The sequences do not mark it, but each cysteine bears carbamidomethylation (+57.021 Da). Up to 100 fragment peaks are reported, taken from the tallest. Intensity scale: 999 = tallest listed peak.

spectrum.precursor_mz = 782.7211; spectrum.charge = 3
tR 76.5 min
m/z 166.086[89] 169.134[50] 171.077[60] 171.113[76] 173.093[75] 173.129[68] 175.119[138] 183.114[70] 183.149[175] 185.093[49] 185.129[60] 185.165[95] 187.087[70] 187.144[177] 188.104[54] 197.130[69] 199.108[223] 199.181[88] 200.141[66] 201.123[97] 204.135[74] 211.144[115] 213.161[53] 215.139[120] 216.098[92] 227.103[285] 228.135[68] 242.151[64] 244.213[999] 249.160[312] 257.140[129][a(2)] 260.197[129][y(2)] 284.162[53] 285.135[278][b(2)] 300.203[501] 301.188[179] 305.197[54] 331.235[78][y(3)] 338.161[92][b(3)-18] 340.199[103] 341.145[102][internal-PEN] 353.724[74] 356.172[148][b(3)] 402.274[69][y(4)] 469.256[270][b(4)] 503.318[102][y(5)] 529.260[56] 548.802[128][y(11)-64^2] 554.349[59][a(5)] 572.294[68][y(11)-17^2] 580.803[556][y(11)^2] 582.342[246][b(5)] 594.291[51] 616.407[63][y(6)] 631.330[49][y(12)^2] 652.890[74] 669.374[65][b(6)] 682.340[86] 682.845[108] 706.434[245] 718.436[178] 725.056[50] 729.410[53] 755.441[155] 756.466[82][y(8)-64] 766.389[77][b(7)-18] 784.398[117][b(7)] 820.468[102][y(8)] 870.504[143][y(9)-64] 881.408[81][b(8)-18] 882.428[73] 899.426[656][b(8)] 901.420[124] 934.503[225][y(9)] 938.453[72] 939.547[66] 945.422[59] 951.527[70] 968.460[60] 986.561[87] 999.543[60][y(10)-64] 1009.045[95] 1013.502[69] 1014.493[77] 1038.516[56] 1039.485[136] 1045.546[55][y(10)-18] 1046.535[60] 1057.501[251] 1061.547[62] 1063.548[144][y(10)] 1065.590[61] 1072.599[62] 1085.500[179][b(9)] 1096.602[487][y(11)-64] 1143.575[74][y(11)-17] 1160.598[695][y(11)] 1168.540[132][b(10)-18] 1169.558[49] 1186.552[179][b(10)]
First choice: HFALLSDDWTPENGM[Oxidation]LTAALK, probability 99%
PTMs: oxidation on M15
Chemical formula: C105H160N26O33S
Share of listed intensity explained: 44%
Backbone bonds with an ion: 17 of 20
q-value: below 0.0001
Organism: Entamoeba histolytica
Observed mass: 2345.141 Da
Residues whose order the peaks leave open: H1-F2, G14-M15, L20-K21

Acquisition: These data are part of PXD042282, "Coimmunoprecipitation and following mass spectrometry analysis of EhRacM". The origin of the sample is Entamoeba histolytica HM-1:IMSS. Conditions of this sample: strain: HM-1:IMSS; material: trophozoites; genotype: empty vector (pEhEx-HA mock); treatment: DSP crosslinking; medium: BIS medium; extract: anti-HA co-immunoprecipitation eluate. Protein cleavage by trypsin. Acquired on Orbitrap Fusion Lumos.